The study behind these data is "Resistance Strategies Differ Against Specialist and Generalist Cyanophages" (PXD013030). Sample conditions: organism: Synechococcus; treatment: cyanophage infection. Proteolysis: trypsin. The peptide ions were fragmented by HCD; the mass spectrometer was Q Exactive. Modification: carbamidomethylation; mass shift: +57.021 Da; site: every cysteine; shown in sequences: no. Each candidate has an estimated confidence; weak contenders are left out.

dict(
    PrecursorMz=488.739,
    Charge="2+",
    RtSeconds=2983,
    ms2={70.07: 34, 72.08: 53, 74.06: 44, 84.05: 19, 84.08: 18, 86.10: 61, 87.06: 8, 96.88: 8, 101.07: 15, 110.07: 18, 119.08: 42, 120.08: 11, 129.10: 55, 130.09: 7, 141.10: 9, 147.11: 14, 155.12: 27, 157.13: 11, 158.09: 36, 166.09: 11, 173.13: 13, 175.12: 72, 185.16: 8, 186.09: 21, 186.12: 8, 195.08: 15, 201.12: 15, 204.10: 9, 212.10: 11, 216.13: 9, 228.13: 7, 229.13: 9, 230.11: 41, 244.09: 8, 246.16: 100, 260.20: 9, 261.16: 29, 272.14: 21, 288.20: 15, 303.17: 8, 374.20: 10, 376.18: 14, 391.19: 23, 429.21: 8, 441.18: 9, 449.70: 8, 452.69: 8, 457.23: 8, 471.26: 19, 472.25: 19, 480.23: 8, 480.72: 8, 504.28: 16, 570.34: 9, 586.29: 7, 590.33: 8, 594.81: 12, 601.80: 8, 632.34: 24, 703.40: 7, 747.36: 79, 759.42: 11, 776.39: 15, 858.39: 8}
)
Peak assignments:
mz,ion
175.12,y1
391.19,y3
504.28,y4
632.34,y5
747.36,y6
230.11,b2
158.09,y1-17
858.39,y7-17
429.21,y7-18(2+)
212.10,b2-18
74.06,a1
84.05,imm. E-18
86.10,imm. L/I
101.07,imm. Q
Candidate peptides:
* TQDQLSER, 99%
Mods: none | Molecular formula: C38H65N13O17 | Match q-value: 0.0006 | Precursor neutral mass: 975.463 Da | Termini: one end was not made by the enzyme | Order not fixed by the main ion series: T1-Q2, S6-E7